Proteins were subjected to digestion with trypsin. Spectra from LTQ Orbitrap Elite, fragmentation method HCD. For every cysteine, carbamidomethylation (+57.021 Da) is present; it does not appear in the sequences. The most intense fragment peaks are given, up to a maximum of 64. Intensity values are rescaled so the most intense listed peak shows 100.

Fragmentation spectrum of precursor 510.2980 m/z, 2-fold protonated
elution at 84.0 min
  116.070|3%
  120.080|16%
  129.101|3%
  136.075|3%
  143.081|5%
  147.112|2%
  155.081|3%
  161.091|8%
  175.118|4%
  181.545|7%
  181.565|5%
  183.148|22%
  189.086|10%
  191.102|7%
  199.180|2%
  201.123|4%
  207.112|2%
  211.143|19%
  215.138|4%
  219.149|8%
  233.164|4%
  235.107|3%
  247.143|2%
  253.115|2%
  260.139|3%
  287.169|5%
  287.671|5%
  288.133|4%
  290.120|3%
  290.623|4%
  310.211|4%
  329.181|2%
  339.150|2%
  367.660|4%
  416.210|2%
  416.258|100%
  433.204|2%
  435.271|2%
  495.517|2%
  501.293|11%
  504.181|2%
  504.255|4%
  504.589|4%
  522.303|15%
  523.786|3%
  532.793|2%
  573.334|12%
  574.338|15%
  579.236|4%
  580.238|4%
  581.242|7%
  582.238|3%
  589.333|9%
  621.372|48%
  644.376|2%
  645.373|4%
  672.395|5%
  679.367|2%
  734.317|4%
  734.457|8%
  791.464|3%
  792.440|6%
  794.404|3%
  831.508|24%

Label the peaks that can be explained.
- y1, 175.118
- y3, 435.271
- y4, 522.303
- y5, 621.372
- y6, 734.457
- y7, 831.508
- y7++, 416.258
- b2, 189.086
- a2, 161.091
- parent-H2O++, 501.293
- int PI-CO, 183.148
- int SF-CO, 207.112
- int PI, 211.143
- int SF, 235.107
- int PIV, 310.211
- imm. F, 120.080

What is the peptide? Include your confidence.
1. STPIVSFIR [secure, 99%]

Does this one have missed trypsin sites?
No missed sites.

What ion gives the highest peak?
The signal at m/z 416.258 corresponds to y7++, namely the last 7 residues (PIVSFIR), charge 2+.

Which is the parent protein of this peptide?
Interferon-induced very large GTPase 1 (Gvin1, Q80SU7), residues 1054 to 1062.

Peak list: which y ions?
y1, y3, y4, y5, y6 and y7.